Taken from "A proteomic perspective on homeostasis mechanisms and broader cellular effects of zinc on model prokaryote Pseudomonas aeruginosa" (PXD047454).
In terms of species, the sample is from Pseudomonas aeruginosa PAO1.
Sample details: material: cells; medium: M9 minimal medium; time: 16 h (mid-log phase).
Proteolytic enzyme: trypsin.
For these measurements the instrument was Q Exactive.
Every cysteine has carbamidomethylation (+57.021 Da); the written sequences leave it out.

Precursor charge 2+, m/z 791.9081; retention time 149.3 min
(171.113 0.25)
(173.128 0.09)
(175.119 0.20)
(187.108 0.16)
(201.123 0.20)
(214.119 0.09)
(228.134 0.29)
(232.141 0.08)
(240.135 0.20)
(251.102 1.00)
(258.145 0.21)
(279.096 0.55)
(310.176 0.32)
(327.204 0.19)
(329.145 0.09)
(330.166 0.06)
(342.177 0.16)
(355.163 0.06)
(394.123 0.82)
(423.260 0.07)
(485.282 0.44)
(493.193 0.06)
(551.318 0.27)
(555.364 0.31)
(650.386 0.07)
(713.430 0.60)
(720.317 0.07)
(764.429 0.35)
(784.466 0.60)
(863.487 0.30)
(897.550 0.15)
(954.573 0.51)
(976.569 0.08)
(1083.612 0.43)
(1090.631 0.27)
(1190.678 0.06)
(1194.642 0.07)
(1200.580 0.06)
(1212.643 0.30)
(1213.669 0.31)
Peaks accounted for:
310.176  y(2)+
423.260  y(3)+
551.318  y(5)+
650.386  y(6)+
764.429  y(7)+
863.487  y(8)+
1090.631  y(10)+
279.096  b(2)+
394.123  b(3)+
493.193  b(4)+
720.317  b(6)+
251.102  a(2)+
214.119  int(VN)
228.134  int(NL)
327.204  int(VNL)
329.145  int(DVN)
342.177  int(NVGA)
Top hit: DYDVNLVNVGAIYK (confident)
Mods: none | Formula: C72H111N17O23 | Calculated monoisotopic mass: 1581.8039 Da | Intensity explained: 48% | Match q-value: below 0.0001 | Precursor neutral mass: 1581.802 Da | Order taken from the database: D1-Y2, N5-L6, G10-A11, Y13-K14
Looks chimeric with: VASLEEGLAGTPLLGR, charge 2, m/z 791.94; its peaks: b(2)+ 171.113, y(1)+ 175.119, y(2)+ 232.141, b(3)+ 258.145, y(5)+ 555.364, y(7)+ 713.430, y(8)+ 784.466, y(9)+ 897.550, y(10)+ 954.573, y(11)+ 1083.612